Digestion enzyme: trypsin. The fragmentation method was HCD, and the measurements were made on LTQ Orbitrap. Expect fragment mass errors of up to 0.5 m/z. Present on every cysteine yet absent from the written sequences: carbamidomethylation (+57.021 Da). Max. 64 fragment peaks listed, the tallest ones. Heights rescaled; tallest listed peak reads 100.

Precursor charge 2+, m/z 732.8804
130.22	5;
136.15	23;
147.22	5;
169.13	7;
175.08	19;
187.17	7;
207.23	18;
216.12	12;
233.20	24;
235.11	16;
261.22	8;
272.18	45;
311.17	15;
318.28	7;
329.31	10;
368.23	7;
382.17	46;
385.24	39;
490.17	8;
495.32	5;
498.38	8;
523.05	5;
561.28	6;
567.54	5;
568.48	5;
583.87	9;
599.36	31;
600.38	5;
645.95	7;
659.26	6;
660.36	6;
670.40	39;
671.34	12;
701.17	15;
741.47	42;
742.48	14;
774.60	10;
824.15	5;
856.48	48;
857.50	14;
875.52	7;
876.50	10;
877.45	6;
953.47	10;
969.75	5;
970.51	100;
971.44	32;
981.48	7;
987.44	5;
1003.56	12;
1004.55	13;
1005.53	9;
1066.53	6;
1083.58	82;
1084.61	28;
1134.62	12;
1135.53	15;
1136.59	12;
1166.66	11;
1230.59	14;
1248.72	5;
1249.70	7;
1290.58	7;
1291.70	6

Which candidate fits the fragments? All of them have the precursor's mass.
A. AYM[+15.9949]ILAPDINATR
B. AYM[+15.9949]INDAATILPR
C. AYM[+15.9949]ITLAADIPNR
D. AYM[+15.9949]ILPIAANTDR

Answer: B, AYM[+15.9949]INDAATILPR.

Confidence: 99%
Peaks accounted for: Imm-Y = 136.15; y1+ = 175.08; a2+ = 207.23; b2+ = 235.11; y2+ = 272.18; y3-NH3+ = 368.23; b3+ = 382.17; y3+ = 385.24; b4+ = 495.32; y4+ = 498.38; y5+ = 599.36; y5+ isotope = 600.38; y6+ = 670.40; y6+ isotope = 671.34; y7+ = 741.47; y7+ isotope = 742.48; y8+ = 856.48; y8+ isotope = 857.50; y9-NH3+ = 953.47; y9+ = 970.51; y9+ isotope = 971.44; y10-NH3+ = 1066.53; y10+ = 1083.58; y10+ isotope = 1084.61; y11+ = 1230.59; b12+ = 1290.58; b12+ isotope = 1291.70